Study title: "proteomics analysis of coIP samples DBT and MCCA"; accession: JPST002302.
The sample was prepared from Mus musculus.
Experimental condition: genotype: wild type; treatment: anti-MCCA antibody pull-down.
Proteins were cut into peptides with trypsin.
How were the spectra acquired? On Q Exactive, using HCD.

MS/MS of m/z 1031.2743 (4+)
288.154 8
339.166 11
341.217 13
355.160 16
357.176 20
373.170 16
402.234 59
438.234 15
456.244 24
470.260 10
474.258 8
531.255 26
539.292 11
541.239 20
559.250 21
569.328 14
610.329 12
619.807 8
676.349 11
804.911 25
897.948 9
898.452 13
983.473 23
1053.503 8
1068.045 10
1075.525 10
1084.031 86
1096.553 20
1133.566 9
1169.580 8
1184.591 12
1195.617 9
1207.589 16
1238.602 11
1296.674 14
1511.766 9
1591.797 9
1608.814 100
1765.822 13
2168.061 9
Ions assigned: 402.23 = y4; 539.29 = y5; 610.33 = y6; 983.47 = y9; 1096.55 = y10; 1195.62 = y11; 1296.67 = y12; 1511.77 = y14; 1608.81 = y15; 804.91 = y15(2+); 897.95 = y16(2+); 1084.03 = y20(2+); 1133.57 = y21(2+); 288.15 = b3; 474.26 = b5; 1169.58 = b11; 1591.80 = y15-17; 1075.53 = y20-17(2+); 357.18 = b4-18; 456.24 = b5-18; 569.33 = b6-18; 1238.60 = b12-18; 341.22 = internal VLQ; 373.17 = internal PSST; 559.25 = internal PSSTW; 898.45 = y16(2+) 13C
Hits:
  TVSSVLQSGFYSLSSLVTVPSSTWPSQTVIC[+57.0215]NVAHPASK (prob. 90%)
Molecular formula: C183H289N47O59S
Calculated mass: 4121.0779 Da
Precursor mass error: -2.4 ppm
Matched intensity: 75%
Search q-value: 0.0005